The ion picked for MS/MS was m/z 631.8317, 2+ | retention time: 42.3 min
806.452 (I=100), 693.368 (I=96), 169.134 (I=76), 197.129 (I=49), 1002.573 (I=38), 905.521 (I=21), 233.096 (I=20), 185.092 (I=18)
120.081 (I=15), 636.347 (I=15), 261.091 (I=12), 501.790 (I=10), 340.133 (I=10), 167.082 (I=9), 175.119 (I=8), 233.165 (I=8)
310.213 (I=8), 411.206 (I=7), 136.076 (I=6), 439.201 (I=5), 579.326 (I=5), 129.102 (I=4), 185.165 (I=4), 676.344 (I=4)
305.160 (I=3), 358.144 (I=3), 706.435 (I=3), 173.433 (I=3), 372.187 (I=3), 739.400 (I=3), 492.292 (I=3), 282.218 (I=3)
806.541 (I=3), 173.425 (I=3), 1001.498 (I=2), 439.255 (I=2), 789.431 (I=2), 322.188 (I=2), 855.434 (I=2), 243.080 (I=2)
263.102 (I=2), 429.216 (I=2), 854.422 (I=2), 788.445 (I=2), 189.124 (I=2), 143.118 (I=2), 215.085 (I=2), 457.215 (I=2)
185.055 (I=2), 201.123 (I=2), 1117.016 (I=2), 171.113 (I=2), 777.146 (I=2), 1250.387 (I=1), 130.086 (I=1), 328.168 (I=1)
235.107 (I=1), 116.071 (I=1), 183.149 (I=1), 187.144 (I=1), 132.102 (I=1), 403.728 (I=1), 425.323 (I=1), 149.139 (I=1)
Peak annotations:
y1 +R: 175.119
y2 +F: 322.188
y4 +GL: 492.292
y5 +S: 579.326
y6 +G: 636.347
y7 +G: 693.368
y8 +I: 806.452
y8 2+: 403.728
y9 +V: 905.521
y10 +P: 1002.573
y10 2+: 501.790
b2 +EM: 261.091
b3 +P: 358.144
b4 +V: 457.215
y2-NH3: 305.160
y7-NH3: 676.344
y8-H2O: 788.445
y8-NH3: 789.431
b2-H2O: 243.080
b3-H2O: 340.133
b4-H2O: 439.201
a2: 233.096
a4: 429.216
internal IG-CO: 143.118
internal PV-CO: 169.134
internal IG: 171.113
internal PV: 197.129
internal PVI: 310.213
internal MPV: 328.168
imm(F): 120.081
Best match: EMPVIGGSGLFR, very high
Modifications: none
Molecular formula: C56H91N15O16S
Monoisotopic mass: 1261.6489 Da
Share of listed intensity explained: 83%
Cleavages seen: 9 of 11
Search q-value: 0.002
Residues the ladder does not order: E1-M2, G9-L10

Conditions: Cleaved with trypsin. Mass spectrometer: Orbitrap Fusion. Fragmentation method: HCD.